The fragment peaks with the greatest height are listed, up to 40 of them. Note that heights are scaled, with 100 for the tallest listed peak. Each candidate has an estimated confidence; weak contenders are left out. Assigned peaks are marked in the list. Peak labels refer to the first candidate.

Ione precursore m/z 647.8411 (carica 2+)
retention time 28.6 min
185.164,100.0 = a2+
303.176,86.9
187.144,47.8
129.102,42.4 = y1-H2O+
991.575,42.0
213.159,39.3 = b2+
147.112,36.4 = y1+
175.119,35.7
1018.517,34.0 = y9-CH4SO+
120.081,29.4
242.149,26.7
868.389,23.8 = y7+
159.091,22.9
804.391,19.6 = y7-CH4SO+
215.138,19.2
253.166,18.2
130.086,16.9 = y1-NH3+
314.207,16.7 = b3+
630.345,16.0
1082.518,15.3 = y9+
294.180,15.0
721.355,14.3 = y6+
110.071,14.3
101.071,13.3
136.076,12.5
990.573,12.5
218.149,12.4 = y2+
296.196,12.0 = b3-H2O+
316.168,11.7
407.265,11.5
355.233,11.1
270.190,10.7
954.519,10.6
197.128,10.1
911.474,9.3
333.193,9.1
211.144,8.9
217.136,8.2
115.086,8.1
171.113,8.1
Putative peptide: VITLM(+15.99)ENM(+15.99)LAK
P(correct): 0.99
Elemental formula: C55H99N13O18S2; Calculated mass: 1293.6672 Da; Mass error: +0.3 ppm; Cleavages seen: 6 of 10; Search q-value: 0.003; Protein: Uncharacterized protein (PCOR1329_LOCUS75541, A0ABN9XD13); Neutral mass: 1293.668 Da

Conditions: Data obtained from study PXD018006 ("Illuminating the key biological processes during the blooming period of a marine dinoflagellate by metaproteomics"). Source organism: Prorocentrum donghaiense. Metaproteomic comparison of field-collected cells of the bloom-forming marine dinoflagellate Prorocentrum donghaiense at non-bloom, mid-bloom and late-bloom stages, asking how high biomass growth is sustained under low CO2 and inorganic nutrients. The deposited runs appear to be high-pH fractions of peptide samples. Recorded for this sample: material: cells (field phytoplankton); setting: coastal sea, dinoflagellate bloom area; extract: tryptic peptides, high-pH reversed-phase fraction. Digestion protease: trypsin. Fragmentation by HCD; spectra measured on Q Exactive HF.